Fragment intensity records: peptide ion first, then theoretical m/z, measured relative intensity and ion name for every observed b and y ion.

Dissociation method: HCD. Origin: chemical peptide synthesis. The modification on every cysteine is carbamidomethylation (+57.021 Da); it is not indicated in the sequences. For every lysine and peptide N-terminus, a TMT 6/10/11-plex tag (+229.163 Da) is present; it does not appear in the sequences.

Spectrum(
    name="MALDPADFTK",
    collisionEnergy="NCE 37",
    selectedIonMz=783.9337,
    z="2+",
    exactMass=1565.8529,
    masses=[361.211, 376.276, 432.248, 477.323, 545.332, 624.392, 660.359, 739.419, 757.412, 810.456, 828.449, 907.509, 943.476, 1022.536, 1090.544, 1135.620, 1191.592, 1206.657],
    heights=[31, 20, 33, 13, 19, 36, 100, 10, 1, 4, 2, 81, 17, 10, 2, 5, 1, 5],
    ion=["b1", "y1", "b2", "y2", "b3", "y3", "b4", "y4", "b5", "y5", "b6", "y6", "b7", "y7", "b8", "y8", "b9", "y9"]
)

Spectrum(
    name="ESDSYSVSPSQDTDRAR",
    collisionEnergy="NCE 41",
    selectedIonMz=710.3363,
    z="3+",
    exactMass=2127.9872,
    masses=[175.119, 201.632, 246.156, 259.146, 309.670, 359.213, 402.257, 446.245, 523.255, 561.272, 566.771, 648.304, 811.367, 898.399, 997.468],
    heights=[29, 16, 28, 2, 9, 23, 10, 11, 3, 100, 1, 74, 25, 19, 1],
    ion=["y1", "y3^2+", "y2", "y4^2+", "y5^2+", "b1", "y3", "b2", "y9^2+", "b3", "y10^2+", "b4", "b5", "b6", "b7"]
)

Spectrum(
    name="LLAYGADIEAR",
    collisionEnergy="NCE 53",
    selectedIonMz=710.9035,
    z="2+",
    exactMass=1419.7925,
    masses=[175.119, 246.156, 343.254, 375.199, 456.338, 488.283, 527.375, 603.310, 690.439, 731.368, 747.460, 818.497, 933.524],
    heights=[98, 99, 100, 4, 46, 21, 35, 1, 7, 1, 10, 1, 6],
    ion=["y1", "y2", "b1", "y3", "b2", "y4", "b3", "y5", "b4", "y7", "b5", "b6", "b7"]
)

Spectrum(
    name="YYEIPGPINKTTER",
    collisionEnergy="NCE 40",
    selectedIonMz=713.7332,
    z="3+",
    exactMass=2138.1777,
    masses=[175.119, 304.162, 393.234, 405.209, 432.261, 506.257, 556.297, 594.351, 622.862, 671.388, 685.339, 727.930, 798.424, 863.515, 873.983, 895.476, 918.519, 952.498, 977.558, 983.040, 1090.642, 1187.695, 1244.716, 1341.769, 1454.853, 1583.895],
    heights=[26, 3, 33, 3, 1, 5, 28, 9, 5, 38, 100, 4, 32, 3, 2, 2, 2, 11, 7, 2, 4, 12, 9, 38, 2, 1],
    ion=["y1", "y2", "b1", "y3", "y5^2+", "y4", "b2", "y8^2+", "y9^2+", "y10^2+", "b3", "y11^2+", "b4", "y5", "y13^2+", "b5", "b12^2+", "b6", "y6", "b13^2+", "y7", "y8", "y9", "y10", "y11", "y12"]
)